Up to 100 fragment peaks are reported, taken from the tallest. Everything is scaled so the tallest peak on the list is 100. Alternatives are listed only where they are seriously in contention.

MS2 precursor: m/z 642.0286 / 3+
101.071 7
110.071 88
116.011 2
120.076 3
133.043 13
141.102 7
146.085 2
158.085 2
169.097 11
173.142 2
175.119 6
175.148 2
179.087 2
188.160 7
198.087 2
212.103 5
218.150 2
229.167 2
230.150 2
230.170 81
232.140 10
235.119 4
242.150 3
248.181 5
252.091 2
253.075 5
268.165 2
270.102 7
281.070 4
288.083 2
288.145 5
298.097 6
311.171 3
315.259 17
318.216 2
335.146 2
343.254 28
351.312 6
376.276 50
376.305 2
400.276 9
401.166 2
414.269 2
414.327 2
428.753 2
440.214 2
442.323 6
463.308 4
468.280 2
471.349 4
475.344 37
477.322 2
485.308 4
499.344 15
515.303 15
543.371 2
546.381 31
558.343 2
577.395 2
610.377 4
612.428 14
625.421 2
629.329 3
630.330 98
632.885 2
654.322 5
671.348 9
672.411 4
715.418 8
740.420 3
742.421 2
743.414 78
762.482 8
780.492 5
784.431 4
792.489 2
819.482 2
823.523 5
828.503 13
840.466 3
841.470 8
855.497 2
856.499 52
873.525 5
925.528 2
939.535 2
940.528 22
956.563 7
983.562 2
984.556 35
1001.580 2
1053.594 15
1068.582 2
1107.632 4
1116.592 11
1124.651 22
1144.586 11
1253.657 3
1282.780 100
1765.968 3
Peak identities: 376.276 (y1+), 475.344 (y2+), 546.381 (y3+), 780.492 (y5+), 940.528 (y6+), 1068.582 (y7+), 343.254 (b1+), 400.276 (b2+), 515.303 (b3+), 630.330 (b4+), 743.414 (b5+), 856.499 (b6+), 984.556 (b7+), 1144.586 (b8+), 625.421 (y4-H2O+), 315.259 (a1+), 715.418 (a5+), 828.503 (a6+), 956.563 (a7+), 1116.592 (a8+), 141.102 (int PA-CO), 169.097 (int PA), 235.119 (int HP), 242.150 (int LQ), 268.165 (int PAV), 270.102 (int C[+57.0215]H-CO), 288.083 (int GDD), 298.097 (int C[+57.0215]H), 401.166 (int GDDL), 101.071 (immonium Q), 110.071 (immonium H), 133.043 (immonium C(cam)), 230.170 (cleaved tag)
Assignment: [+229.1629]-LGDDLLQC[+57.0215]HPAVK[+229.1629], firm
Modified residues: a TMT 6/10/11-plex tag on the N-terminus, carbamidomethylation on C8 and a TMT 6/10/11-plex tag on K13 | Precursor mass error: -0.7 ppm | Share of listed intensity explained: 67% | Cleavages seen: 11 of 12 | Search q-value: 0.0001 | Protein: Vitamin K-dependent protein C (PROC, P04070) | Position in protein: 168-180 | Neutral mass: 1923.064 Da | Order taken from the database: H9-P10

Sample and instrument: The sample was prepared from Homo sapiens. The sample: material: secretome (cell culture supernatant). The proteins were cleaved with trypsin. What were the spectra measured on? Q Exactive.